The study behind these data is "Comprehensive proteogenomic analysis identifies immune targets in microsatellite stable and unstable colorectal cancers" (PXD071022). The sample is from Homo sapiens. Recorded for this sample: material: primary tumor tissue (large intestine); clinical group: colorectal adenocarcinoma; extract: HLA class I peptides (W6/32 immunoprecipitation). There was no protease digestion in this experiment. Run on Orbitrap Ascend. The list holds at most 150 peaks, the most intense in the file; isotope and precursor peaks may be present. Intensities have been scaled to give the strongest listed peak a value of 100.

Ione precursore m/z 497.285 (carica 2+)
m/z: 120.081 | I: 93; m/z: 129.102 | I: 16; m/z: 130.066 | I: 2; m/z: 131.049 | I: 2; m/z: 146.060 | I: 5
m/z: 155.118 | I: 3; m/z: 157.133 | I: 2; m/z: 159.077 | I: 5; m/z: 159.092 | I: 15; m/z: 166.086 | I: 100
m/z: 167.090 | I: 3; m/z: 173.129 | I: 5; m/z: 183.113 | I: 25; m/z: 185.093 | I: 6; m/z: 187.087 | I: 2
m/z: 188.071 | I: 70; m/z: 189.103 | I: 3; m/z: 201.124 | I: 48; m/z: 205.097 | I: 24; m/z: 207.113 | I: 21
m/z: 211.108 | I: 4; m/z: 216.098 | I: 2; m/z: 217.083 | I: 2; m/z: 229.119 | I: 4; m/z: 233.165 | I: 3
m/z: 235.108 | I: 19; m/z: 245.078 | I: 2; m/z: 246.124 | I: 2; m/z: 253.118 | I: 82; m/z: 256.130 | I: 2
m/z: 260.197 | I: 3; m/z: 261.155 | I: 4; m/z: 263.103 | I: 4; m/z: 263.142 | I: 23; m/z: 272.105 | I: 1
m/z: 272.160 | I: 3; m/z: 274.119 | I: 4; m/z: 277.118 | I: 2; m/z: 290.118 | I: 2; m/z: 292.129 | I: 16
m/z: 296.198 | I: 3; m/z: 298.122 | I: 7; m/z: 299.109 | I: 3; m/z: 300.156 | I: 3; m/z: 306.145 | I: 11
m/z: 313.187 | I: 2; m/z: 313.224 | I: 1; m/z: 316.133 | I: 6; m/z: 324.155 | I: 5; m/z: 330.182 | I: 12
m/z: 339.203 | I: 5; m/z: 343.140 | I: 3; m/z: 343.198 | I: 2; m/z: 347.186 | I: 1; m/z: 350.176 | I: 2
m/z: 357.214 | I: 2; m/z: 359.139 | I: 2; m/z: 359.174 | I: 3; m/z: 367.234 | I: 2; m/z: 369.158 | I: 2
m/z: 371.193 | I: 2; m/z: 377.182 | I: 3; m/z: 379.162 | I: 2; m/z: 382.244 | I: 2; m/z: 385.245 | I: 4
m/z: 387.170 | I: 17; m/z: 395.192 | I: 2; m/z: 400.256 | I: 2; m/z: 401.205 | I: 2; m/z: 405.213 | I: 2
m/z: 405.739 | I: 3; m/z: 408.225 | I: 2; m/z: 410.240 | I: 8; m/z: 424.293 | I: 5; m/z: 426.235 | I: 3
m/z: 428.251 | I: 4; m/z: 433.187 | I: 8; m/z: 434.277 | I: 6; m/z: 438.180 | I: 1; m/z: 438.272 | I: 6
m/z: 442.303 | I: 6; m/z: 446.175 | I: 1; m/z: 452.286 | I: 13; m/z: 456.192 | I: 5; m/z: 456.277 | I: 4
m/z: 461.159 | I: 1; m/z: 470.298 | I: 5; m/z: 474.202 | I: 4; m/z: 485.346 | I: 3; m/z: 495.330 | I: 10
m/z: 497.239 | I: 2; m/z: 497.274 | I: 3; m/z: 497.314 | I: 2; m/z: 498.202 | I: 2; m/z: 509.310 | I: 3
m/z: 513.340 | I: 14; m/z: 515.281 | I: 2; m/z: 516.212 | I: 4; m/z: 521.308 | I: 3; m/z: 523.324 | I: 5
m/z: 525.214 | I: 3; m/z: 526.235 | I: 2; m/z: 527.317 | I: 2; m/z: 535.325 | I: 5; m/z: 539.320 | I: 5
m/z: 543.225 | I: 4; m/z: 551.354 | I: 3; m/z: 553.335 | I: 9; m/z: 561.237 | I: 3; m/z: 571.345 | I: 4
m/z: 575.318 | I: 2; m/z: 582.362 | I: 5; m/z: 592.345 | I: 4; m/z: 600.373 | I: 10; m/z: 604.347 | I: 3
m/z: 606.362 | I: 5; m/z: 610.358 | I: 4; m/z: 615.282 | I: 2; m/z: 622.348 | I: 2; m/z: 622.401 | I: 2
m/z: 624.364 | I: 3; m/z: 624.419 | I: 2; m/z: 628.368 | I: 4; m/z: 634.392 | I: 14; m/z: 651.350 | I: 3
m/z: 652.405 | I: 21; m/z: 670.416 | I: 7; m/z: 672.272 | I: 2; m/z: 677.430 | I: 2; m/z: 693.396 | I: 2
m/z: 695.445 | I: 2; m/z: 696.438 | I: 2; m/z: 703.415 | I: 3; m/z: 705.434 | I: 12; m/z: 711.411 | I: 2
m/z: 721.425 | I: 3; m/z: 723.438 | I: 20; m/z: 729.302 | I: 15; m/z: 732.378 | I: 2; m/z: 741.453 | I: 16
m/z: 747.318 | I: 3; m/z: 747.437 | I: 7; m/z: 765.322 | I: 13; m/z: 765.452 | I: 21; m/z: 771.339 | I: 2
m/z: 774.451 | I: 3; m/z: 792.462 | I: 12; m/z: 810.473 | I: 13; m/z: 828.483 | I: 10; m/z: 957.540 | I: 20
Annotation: 120.081: immonium F; 159.077: internal-AS; 166.086: y1; 167.090: y1 M+1; 201.124: a2; 211.108: b2-H2O; 229.119: b2; 235.108: y2-H2O; 253.118: y2; 272.160: internal-TVA; 306.145: y3-H2O; 324.155: y3; 339.203: b3-H2O; 357.214: b3; 385.245: internal-LTVA; 405.213: y4-H2O; 405.739: b8-H2O++; 442.303: a4; 452.286: b4-H2O; 470.298: b4; 553.335: b5-H2O; 571.345: b5; 652.405: b6-H2O; 670.416: b6; 723.438: b7-H2O; 741.453: b7; 747.437: y7-H2O; 765.452: y7; 810.473: b8-H2O; 828.483: b8
Peptide: EVKLTVASF - firm
Explained intensity: 45%
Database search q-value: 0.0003
Protein match: F-actin-uncapping protein LRRC16A (CARMIL1, Q5VZK9)
Protein positions: 836-844
Species: Homo sapiens
Precursor neutral mass: 992.555 Da
Stretches of unproven order: E1-V2